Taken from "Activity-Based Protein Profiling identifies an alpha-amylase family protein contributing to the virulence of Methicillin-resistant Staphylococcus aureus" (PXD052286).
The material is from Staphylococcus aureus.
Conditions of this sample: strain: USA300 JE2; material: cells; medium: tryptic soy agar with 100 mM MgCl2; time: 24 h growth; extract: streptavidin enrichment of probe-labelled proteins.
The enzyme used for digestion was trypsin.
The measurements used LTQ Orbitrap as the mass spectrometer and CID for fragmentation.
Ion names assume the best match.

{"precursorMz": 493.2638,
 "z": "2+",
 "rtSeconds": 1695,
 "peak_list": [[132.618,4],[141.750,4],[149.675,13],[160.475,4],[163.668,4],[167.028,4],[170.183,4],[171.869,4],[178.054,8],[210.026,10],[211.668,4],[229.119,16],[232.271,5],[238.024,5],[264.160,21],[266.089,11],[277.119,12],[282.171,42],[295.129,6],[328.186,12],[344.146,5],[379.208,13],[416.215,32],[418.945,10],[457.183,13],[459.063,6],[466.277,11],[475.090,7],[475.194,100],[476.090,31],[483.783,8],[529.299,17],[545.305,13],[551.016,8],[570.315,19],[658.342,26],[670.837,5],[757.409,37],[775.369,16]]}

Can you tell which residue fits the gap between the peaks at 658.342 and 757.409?
The spacing of 99.067 matches valine (V), whose residue mass is 99.068.

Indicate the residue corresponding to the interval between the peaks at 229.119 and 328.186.
The gap is 99.067, which matches valine (V), residue mass 99.068.

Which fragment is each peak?
416.215,y4
529.299,y5 +I
658.342,y6 +E
757.409,y7 +V
379.208,y7++
229.119,b2 +LD
328.186,b3 +V
570.315,b5 +EI
344.146,internal-DVE

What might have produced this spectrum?
1. LDVEIPDGK 99%

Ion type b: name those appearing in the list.
b2, b3 and b5.

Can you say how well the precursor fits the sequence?
We calculate m/z 493.2637, so the error is +0.3 ppm.